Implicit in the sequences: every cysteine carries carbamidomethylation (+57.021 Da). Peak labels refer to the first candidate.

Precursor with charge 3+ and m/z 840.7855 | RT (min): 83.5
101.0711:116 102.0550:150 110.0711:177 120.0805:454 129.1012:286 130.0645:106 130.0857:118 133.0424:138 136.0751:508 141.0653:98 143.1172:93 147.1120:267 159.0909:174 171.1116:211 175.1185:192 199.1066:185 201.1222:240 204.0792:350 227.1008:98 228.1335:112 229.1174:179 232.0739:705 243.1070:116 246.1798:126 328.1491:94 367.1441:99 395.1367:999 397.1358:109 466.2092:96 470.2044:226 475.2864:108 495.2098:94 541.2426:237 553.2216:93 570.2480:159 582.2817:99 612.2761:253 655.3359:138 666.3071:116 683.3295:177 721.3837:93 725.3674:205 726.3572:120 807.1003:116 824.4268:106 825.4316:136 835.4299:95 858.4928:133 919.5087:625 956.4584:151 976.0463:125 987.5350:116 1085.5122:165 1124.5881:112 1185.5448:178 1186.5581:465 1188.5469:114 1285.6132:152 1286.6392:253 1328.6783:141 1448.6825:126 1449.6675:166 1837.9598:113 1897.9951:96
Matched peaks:
147.1120,y1+
246.1798,y2+
475.2864,y4+
858.4928,y8+
987.5350,y9+
1124.5881,y10+
1328.6783,y12+
721.3837,y13++
919.5087,y17++
976.0463,y18++
807.1003,y23+++
199.1066,b2+
328.1491,b3+
570.2480,b6+
683.3295,b7+
129.1012,y1-H2O+
130.0857,y1-NH3+
553.2216,b6-NH3+
666.3071,b7-NH3+
171.1116,a2+
655.3359,a7+
243.1070,int. GNA
582.2817,int. PEGNAI
101.0711,imm. Q
102.0550,imm. E
110.0711,imm. H
120.0805,imm. F
Ranking:
- TPEGNAIPVTVIGFHEGNIVTQVK (very strong, 99%)
PTMs: none
Calculated mass: 2519.3384 Da
Intensity explained: 38%
Observed mass: 2519.335 Da
Order taken from the database: G4-A6, P8-V11, G13-F14, G17-V20, T21-Q22

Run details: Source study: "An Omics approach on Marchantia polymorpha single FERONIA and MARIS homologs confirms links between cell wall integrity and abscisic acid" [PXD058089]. Source organism: Marchantia polymorpha. Sample details: run type: fraction series; material: thallus with rhizoids; pooled conditions: Tak-1, Tak-2, Mpfer-1, Mpmri-1; extract: strong cation exchange fractionation; fraction: SCX fraction 8. For digestion, trypsin was used. Acquired on Q Exactive Plus with HCD.